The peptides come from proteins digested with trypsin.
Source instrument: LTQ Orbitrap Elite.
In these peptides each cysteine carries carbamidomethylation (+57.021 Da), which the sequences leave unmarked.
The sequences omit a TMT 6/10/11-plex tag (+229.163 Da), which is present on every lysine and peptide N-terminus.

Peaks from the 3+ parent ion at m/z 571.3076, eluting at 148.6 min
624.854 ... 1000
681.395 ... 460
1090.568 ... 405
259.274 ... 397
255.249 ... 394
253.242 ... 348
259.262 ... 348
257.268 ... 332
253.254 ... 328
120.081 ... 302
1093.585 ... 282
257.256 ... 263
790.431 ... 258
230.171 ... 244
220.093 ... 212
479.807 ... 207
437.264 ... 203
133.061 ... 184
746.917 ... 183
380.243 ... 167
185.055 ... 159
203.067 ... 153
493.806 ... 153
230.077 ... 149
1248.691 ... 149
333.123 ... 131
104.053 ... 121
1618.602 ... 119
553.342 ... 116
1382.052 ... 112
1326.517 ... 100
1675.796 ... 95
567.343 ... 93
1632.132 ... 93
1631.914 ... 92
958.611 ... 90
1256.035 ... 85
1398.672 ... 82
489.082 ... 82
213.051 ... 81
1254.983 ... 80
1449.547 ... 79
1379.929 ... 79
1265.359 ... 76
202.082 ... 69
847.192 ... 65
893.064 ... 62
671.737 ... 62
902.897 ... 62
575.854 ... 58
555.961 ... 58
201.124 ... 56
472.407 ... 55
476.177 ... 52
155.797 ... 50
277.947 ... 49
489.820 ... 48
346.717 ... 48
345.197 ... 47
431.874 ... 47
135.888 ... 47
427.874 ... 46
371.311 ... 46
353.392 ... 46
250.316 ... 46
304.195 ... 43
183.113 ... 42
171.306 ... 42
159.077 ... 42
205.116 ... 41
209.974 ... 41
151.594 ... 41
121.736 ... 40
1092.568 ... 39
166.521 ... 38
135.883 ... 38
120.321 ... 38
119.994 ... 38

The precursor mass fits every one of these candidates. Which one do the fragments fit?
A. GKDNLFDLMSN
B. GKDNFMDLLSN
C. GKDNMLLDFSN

Result: A, GKDNLFDLMSN.

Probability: 99%
Marked peaks:
104.053: immonium M
120.081: immonium F
133.061: y1+
202.082: y2-H2O+
203.067: y2-NH3+
220.093: y2+
230.171: tag ion
333.123: y3-H2O+
380.243: b3++
437.264: b4++
493.806: b5++
567.343: b6++
624.854: b7++
681.395: b8++
746.917: b9++
790.431: b10++
1248.691: b7+